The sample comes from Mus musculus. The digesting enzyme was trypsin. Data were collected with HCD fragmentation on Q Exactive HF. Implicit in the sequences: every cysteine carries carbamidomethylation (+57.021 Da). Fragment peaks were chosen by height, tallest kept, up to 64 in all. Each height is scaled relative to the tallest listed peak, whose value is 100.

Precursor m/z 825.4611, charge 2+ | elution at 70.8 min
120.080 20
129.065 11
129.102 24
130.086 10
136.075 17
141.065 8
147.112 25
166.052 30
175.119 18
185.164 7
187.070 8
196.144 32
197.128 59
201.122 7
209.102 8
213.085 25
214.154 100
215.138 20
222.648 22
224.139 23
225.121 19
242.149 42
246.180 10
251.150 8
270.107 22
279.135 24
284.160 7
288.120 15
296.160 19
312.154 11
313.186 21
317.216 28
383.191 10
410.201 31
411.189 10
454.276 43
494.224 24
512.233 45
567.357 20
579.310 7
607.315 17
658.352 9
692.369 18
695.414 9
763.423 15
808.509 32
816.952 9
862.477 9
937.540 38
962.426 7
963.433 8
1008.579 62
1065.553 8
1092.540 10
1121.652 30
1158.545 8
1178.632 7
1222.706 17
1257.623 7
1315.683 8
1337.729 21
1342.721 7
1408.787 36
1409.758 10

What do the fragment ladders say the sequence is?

Precursor m/z = 825.4611, charge = 2+, neutral mass = 1648.908 Da.

y ladder as read from the C-terminus, with water plus a proton (19.018) as the base:
y1 147.112: +128.094 = K
y2 246.180: +99.068 = V
y3 317.216: +71.036 = A
y4 454.276: +137.060 = H
y5 567.357: +113.081 = L/I
y6 695.414: +128.057 = Q
y7 808.509: +113.095 = L/I
y8 937.540: +129.031 = E
y9 1008.579: +71.039 = A
y10 1121.652: +113.073 = L/I
y11 1222.706: +101.054 = T
y12 1337.729: +115.023 = D
Beyond the last y ion, up to the whole peptide (MH+): 312.19 = a mass that would fit R + R

b series, N-terminal residue first, counted from a proton (1.007):
b2 242.149: +241.142 = tentatively L/I + Q, order unknown
b3 313.186: +71.037 = A

Reading, N- to C-terminus: {241.142}ADTLAELQLHAVK (unresolved stretches are given as masses). L = Leu or Ile.

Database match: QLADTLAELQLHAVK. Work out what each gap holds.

The gap of 241.142 is QL, calculated 241.143.
The peptide's calculated mass is 1648.915 Da.

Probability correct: 99%
Labelled peaks:
147.112,y1 +K
246.180,y2 +V
317.216,y3 +A
454.276,y4 +H
567.357,y5 +L
695.414,y6 +Q
808.509,y7 +L
937.540,y8 +E
1008.579,y9 +A
1121.652,y10 +L
1222.706,y11 +T
1337.729,y12 +D
1408.787,y13 +A
242.149,b2 +QL
313.186,b3 +A
129.102,y1-H2O
130.086,y1-NH3
224.139,b2-H2O
225.121,b2-NH3
296.160,b3-NH3
410.201,b4-H2O
411.189,b4-NH3
512.233,b5-NH3
1065.553,b10-H2O
1178.632,b11-H2O
1315.683,b12-H2O
658.352,b12-H2O^2+
214.154,a2
816.952,precursor-NH3^2+
187.070,internal AD
197.128,internal TL-H2O
209.102,internal HA
215.138,internal TL
251.150,internal LH
270.107,internal ADT-H2O
288.120,internal ADT